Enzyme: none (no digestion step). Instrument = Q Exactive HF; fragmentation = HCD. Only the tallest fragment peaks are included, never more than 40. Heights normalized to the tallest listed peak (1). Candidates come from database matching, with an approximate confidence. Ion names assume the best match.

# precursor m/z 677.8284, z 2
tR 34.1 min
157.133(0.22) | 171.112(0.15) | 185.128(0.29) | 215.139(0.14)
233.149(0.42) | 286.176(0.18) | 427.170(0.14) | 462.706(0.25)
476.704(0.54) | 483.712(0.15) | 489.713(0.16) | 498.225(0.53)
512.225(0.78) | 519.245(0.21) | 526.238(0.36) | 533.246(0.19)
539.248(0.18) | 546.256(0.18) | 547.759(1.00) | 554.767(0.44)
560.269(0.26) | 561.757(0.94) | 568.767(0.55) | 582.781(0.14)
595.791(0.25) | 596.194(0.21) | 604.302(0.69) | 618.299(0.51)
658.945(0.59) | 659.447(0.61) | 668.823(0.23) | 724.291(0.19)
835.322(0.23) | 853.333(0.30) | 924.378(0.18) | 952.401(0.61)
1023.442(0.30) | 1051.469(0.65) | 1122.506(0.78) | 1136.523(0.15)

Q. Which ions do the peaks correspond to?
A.
ion	m/z
y2 +LT	233.149
b5	596.194
b6 +K	724.291
b7 +E	853.333
b7^2	427.170
b8 +V	952.401
b8^2	476.704
b9 +V	1051.469
b9^2	526.238
b10 +A	1122.506
b10^2	561.757
b11^2 +L	618.299
y2-18	215.139
y3-18	286.176
b7-18	835.322
precursor-18^2	668.823
int. AL-28	157.133
int. VA	171.112
int. AL	185.128

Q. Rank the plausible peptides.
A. {"(+42.01)-ADHDDKEVVALT": "99%"}

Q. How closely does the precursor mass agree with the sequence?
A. The calculated m/z is 677.8279, so the error is +0.8 ppm.